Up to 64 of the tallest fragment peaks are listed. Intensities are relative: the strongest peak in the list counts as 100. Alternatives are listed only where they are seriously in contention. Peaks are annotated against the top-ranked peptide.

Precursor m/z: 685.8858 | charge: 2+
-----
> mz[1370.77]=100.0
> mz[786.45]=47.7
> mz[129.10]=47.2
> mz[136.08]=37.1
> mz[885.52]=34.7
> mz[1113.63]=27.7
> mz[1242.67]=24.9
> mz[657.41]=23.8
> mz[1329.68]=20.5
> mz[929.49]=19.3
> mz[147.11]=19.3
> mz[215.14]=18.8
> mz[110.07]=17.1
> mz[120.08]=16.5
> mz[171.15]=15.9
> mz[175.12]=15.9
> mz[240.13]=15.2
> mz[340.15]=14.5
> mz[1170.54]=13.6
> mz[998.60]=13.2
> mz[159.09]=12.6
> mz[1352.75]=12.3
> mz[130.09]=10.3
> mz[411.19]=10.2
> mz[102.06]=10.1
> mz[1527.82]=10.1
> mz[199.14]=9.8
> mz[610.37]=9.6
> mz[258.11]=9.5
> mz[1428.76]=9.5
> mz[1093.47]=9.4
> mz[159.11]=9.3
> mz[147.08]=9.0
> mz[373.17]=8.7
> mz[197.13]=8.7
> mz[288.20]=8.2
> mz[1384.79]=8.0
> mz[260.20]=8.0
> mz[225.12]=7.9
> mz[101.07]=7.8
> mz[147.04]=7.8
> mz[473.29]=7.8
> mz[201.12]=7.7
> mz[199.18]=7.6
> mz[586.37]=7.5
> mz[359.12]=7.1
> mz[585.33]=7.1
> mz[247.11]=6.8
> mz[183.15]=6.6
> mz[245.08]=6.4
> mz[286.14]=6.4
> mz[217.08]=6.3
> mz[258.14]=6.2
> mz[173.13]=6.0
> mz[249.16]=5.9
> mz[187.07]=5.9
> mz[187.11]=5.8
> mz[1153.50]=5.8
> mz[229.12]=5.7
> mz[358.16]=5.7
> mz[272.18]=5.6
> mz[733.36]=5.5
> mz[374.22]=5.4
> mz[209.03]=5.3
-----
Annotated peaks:
175.12 → y1 +R
374.22 → y4 +AGA
473.29 → y5 +V
586.37 → y6 +L
657.41 → y7 +A
786.45 → y8 +E
885.52 → y9 +V
998.60 → y10 +L
1113.63 → y11 +D
1242.67 → y12 +E
258.14 → b2 +KE
373.17 → b3 +D
585.33 → b5 +LV
240.13 → b2-H2O
1370.77 → prec
340.15 → internal-EDL-H2O
358.16 → internal-EDL
102.06 → immonium E
First choice: KEDLVEALVAGAR - confident
Formula: C59H103N17O20
Calculated mass: 1369.7565 Da
Mass error: +0.4 ppm
Intensity explained: 42%
Species: Trypanosoma brucei
Stretches of unproven order: A10-A12

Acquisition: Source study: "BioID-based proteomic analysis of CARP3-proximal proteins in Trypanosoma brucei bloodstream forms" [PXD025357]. The sample was prepared from Trypanosoma brucei. Conditions of this sample: material: cells; time: bloodstream form. Proteolysis: trypsin. Acquisition was done on Q Exactive. Multiply charged fragments may be listed at their singly charged m/z, since the data were charge-deconvoluted.